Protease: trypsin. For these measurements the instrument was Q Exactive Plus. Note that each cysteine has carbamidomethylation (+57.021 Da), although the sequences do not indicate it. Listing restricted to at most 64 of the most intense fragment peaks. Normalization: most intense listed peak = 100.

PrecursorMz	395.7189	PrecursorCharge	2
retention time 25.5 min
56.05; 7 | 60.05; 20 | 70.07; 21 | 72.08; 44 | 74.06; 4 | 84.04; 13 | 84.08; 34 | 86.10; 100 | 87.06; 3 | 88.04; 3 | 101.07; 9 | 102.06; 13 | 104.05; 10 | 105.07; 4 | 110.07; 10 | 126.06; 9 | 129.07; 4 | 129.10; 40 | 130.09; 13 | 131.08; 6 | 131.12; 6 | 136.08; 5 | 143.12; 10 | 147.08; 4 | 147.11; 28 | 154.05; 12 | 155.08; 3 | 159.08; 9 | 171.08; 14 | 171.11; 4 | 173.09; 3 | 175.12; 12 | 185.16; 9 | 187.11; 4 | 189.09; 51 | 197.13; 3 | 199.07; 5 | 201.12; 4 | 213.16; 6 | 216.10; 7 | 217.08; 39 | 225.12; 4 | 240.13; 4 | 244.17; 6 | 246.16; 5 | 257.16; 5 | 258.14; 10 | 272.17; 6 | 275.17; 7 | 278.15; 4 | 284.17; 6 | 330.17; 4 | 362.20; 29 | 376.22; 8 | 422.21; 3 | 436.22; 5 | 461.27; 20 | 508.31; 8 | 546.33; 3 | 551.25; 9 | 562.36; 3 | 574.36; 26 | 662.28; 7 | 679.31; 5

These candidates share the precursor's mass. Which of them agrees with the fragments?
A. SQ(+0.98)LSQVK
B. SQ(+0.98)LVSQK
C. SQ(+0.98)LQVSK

Answer: B
The matched b and y ions number 5 for A, 7 for B and 5 for C.

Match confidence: 99%
Annotation: [(147.11, "y(1) +K"), (275.17, "y(2) +Q"), (362.20, "y(3) +S"), (461.27, "y(4) +V"), (574.36, "y(5) +L"), (217.08, "b(2) +SQ(+0.98)"), (330.17, "b(3) +L"), (129.10, "y(1)-18"), (130.09, "y(1)-17"), (257.16, "y(2)-18"), (258.14, "y(2)-17"), (199.07, "b(2)-18"), (60.05, "a(1)"), (189.09, "a(2)"), (185.16, "internal-LV-28"), (187.11, "internal-VS"), (213.16, "internal-LV"), (216.10, "internal-SQ"), (72.08, "immonium V"), (84.04, "immonium Q-17"), (84.08, "immonium K-17"), (86.10, "immonium L/I"), (101.07, "immonium Q")]